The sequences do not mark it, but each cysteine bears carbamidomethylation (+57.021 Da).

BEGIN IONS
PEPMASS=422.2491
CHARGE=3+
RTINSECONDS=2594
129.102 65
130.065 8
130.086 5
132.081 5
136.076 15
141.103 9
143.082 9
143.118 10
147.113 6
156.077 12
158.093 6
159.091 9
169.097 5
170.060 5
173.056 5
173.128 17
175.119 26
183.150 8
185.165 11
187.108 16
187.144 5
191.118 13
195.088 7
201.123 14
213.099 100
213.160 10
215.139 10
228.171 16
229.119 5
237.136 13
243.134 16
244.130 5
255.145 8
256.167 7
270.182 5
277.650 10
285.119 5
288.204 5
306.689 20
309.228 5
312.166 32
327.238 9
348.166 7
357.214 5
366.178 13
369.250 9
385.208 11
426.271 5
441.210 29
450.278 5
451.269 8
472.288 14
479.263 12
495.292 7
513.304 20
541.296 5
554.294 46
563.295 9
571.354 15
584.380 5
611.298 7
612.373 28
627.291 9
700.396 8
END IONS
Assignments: 213.10 y2+ +HG, 312.17 y3+ +V, 441.21 y4+ +E, 554.29 y5+ +I, 277.65 y5++, 228.17 b2+ +VK, 327.24 b3+ +V, 612.37 b6+ +LGD, 306.69 b6++, 195.09 y2-H2O+, 309.23 b3-H2O+, 584.38 a6+, 270.18 int(VLG), 348.17 int(EVH-H2O), 366.18 int(EVH), 385.21 int(VLGD), 479.26 int(IEVH)
Ranking:
1) VKVLGDVIEVHG [99%]
Mods: none
Molecular formula: C57H97N15O17
Precursor error: +5.4 ppm
Intensity explained: 42%
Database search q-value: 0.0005
Species: Homo sapiens
Specificity: one end was not made by the enzyme
Stretches of unproven order: V1-K2, L4-D6, H11-G12

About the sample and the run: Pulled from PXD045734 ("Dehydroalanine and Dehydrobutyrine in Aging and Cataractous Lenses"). In terms of species, the sample is from Homo sapiens. Experimental condition: material: lens fiber cells; extract: urea-insoluble fraction; lens region: cortex. Cleavage enzyme: trypsin. Instrument = Q Exactive; fragmentation = HCD.